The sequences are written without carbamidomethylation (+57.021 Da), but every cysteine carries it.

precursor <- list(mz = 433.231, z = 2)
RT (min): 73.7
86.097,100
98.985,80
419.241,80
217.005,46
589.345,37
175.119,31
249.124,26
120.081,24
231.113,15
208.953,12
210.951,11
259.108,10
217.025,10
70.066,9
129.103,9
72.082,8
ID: EFGLPFR - 0.95
Mods: none | Chemical formula: C42H60N10O10 | Calculated monoisotopic mass: 864.4494 Da | Matched intensity: 62% | Bond coverage: 3 of 6 | Taxon: Streptococcus mutans | Precursor neutral mass: 864.447 Da
Explained peaks: 70.066 [Imm-P], 86.097 [Imm-L/I], 120.081 [Imm-F], 175.119 [y1], 249.124 [a2], 259.108 [b2-H2O], 419.241 [y3], 589.345 [y5]

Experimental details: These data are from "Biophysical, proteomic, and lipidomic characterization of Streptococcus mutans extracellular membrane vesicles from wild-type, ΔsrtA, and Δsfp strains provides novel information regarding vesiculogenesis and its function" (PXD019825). The material is from Streptococcus mutans serotype C. Digest: trypsin. The instrument used was Q Exactive HF.